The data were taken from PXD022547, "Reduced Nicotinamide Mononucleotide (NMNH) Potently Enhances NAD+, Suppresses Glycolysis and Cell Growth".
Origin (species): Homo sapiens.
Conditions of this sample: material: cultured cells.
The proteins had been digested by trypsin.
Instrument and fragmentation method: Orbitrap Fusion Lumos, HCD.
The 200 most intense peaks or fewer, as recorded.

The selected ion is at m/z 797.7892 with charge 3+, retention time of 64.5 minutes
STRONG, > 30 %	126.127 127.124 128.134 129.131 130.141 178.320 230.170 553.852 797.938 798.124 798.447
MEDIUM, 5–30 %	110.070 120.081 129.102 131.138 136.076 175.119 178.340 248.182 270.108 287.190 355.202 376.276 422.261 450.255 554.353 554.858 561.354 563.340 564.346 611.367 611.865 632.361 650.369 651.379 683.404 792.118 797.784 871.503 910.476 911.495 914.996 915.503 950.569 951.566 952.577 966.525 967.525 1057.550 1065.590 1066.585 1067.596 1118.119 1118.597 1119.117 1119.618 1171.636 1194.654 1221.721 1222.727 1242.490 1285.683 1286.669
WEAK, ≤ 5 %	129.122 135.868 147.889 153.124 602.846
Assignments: 376.28 [y1 +K[+229.1629]] | 561.35 [y3 +GQ] | 553.85 [y6 2+ +TSK[+229.1629]] | 1221.72 [y7 +N[+0.9840]] | 611.37 [y7 2+] | 871.50 [y11 2+] | 915.00 [y12 2+ +S] | 287.19 [b1 +[+229.1629]-G] | 450.26 [b2 +Y] | 563.34 [b3 +I] | 650.37 [b4 +S] | 910.48 [b6 +PY] | 1057.55 [b7 +F] | 1285.68 [b9 +IN[+0.9840]] | 602.85 [y7-NH3 2+] | 632.36 [b4-H2O] | 422.26 [a2] | 792.12 [precursor-NH3 3+] | 797.78 [precursor 3+] | 120.08 [imm F] | 136.08 [imm Y] | 230.17 [tag ion] | 126.13 [tag reporter] | 127.12 [tag reporter] | 128.13 [tag reporter] | 129.13 [tag reporter] | 130.14 [tag reporter] | 131.14 [tag reporter] | 554.35 [y6 2+ 13C] | 554.86 [y6 2+ 13C2] | 564.35 [b3 13C] | 611.87 [y7 2+ 13C] | 915.50 [y12 2+ 13C] | 1222.73 [y7 13C]
Sequences that fit: {"[+229.1629]-GYISPYFIN[+0.9840]TSK[+229.1629]GQK[+229.1629]": 0.99}
Chemical formula: C103[13C]12H178N21[15N]3O30 | Mass error: +0.1 ppm | Share of listed intensity explained: 56% | Bonds covered: 10 of 14 | Taxon: Homo sapiens | Order not fixed by the main ion series: P5-Y6, T10-K12, G13-Q14